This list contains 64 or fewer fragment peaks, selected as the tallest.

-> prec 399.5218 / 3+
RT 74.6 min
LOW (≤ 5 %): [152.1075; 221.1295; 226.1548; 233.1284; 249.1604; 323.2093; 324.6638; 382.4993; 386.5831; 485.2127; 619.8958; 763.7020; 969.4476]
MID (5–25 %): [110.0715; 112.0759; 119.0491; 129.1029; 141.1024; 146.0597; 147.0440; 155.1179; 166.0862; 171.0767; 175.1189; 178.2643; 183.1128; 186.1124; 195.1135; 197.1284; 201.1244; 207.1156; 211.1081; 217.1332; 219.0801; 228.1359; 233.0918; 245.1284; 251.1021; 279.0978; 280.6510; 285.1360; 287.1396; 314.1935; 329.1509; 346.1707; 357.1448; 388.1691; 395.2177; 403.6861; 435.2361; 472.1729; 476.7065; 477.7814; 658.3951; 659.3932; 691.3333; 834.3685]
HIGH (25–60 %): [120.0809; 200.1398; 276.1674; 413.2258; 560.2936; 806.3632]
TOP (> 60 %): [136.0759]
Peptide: NLYDMFHTR (prob. 99%)
Precursor error: -0.7 ppm | Intensity explained: 58% | Bond coverage: 7 of 8 | From protein: Deoxynucleoside triphosphate triphosphohydrolase SAMHD1 (SAMHD1, Q9Y3Z3) | Location: 358-366 | Observed mass: 1195.544 Da | Order taken from the database: N1-L2
Interpreted peaks: 110.0715 [imm H] | 120.0809 [imm F] | 136.0759 [imm Y] | 175.1189 [y1] | 200.1398 [a2] | 207.1156 [y3^2] | 211.1081 [b2-17] | 228.1359 [b2] | 251.1021 [internal YD-28] | 276.1674 [y2] | 279.0978 [internal YD] | 280.6510 [y4^2] | 285.1360 [internal FH] | 346.1707 [y5^2] | 395.2177 [y3-18] | 403.6861 [y6^2] | 413.2258 [y3] | 476.7065 [y7-17^2] | 485.2127 [y7^2] | 560.2936 [y4] | 691.3333 [y5] | 806.3632 [y6]

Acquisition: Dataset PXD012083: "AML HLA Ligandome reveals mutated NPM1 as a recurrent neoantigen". The material is from Homo sapiens. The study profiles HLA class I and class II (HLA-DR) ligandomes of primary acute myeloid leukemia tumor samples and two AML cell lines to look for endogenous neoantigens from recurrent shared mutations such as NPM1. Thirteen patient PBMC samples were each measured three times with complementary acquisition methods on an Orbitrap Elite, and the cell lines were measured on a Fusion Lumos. No protease step here; the peptides were measured undigested. The fragmentation method was HCD.